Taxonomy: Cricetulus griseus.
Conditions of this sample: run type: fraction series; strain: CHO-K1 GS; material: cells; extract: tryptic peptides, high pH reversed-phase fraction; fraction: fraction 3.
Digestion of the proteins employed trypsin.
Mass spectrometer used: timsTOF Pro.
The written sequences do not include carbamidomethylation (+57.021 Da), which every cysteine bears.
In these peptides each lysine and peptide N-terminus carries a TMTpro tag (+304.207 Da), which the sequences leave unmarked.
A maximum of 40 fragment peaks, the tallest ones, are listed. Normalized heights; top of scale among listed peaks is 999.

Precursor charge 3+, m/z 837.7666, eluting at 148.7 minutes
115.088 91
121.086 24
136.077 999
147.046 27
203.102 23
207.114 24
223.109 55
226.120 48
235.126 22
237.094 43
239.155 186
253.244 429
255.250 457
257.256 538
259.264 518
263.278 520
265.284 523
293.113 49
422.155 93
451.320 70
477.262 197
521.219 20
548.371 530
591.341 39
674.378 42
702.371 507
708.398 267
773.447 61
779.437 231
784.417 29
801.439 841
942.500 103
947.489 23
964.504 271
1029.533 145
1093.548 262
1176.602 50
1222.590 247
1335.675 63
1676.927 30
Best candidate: GDPQVYEELFSYACPK
Match probability: 99%
Could also be: -
Elemental formula: C102[13C]14H173N21[15N]4O34S; Precursor error: +5.2 ppm; Matched intensity: 59%; Backbone bonds with an ion: 13 of 15; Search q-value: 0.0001; Protein's organism: Cricetulus griseus; Order not fixed by the main ion series: G1-D2, P3-Q4
Assignments:
m/z 136.077: imm(Y)
m/z 801.439: b5
m/z 548.371: y2
m/z 702.371: b4
m/z 964.504: b6
m/z 708.398: y3
m/z 1093.548: b7
m/z 1222.590: b8
m/z 779.437: y4
m/z 477.262: b2
m/z 1029.533: y6
m/z 942.500: y5
m/z 422.155: int YEE
m/z 451.320: y1
m/z 1335.675: b9
m/z 773.447: a5
m/z 1176.602: y7
m/z 293.113: int YE
m/z 226.120: int PQ
m/z 674.378: a4
m/z 784.417: b5-NH3
m/z 521.219: int VYEE